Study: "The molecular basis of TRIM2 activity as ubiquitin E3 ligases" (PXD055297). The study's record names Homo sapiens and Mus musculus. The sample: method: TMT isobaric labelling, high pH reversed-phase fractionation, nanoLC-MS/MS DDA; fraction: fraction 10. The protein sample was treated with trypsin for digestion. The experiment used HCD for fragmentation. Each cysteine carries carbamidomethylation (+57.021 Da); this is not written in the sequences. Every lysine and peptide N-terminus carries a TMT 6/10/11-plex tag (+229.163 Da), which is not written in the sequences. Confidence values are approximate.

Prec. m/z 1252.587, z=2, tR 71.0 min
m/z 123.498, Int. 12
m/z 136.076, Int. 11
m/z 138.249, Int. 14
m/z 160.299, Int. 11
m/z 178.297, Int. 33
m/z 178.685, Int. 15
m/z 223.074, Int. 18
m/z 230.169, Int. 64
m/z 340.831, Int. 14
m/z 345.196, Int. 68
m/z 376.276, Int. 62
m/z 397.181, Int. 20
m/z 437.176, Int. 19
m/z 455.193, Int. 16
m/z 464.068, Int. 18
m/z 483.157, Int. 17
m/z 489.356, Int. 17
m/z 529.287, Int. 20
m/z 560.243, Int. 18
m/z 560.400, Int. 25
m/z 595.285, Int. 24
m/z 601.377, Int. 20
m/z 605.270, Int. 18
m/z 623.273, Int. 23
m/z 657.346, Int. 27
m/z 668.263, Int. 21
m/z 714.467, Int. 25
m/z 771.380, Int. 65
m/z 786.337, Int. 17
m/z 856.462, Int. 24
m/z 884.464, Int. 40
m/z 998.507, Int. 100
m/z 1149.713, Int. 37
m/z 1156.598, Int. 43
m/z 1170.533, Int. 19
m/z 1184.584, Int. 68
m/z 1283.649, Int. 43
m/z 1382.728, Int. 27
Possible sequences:
* DPSQNINWVVPEGGGGPAYNGM[+15.9949], 99%
Mods: oxidation on M22 | Elemental formula: C106[13C]4H163N28[15N]O36S | Theoretical neutral mass: 2503.1641 Da | Stretches of unproven order: P2-S3, P11-G16, P17-N20, G21-M22
Assigned peaks:
m/z 123.498, Int. 12 [?]
m/z 136.076, Int. 11 [imm Y]
m/z 138.249, Int. 14 [?]
m/z 160.299, Int. 11 [?]
m/z 178.297, Int. 33 [?]
m/z 178.685, Int. 15 [?]
m/z 223.074, Int. 18 [y(2)]
m/z 230.169, Int. 64 [cleaved tag]
m/z 340.831, Int. 14 [?]
m/z 345.196, Int. 68 [b(1)]
m/z 376.276, Int. 62 [?]
m/z 397.181, Int. 20 [?]
m/z 437.176, Int. 19 [?]
m/z 455.193, Int. 16 [?]
m/z 464.068, Int. 18 [?]
m/z 483.157, Int. 17 [y(4)-17]
m/z 489.356, Int. 17 [?]
m/z 529.287, Int. 20 [b(3)]
m/z 560.243, Int. 18 [?]
m/z 560.400, Int. 25 [?]
m/z 595.285, Int. 24 [?]
m/z 601.377, Int. 20 [?]
m/z 605.270, Int. 18 [?]
m/z 623.273, Int. 23 [?]
m/z 657.346, Int. 27 [b(4)]
m/z 668.263, Int. 21 [y(6)]
m/z 714.467, Int. 25 [?]
m/z 771.380, Int. 65 [b(5)]
m/z 786.337, Int. 17 [?]
m/z 856.462, Int. 24 [?]
m/z 884.464, Int. 40 [b(6)]
m/z 998.507, Int. 100 [b(7)]
m/z 1149.713, Int. 37 [?]
m/z 1156.598, Int. 43 [a(8)]
m/z 1170.533, Int. 19 [?]
m/z 1184.584, Int. 68 [b(8)]
m/z 1283.649, Int. 43 [b(9)]
m/z 1382.728, Int. 27 [b(10)]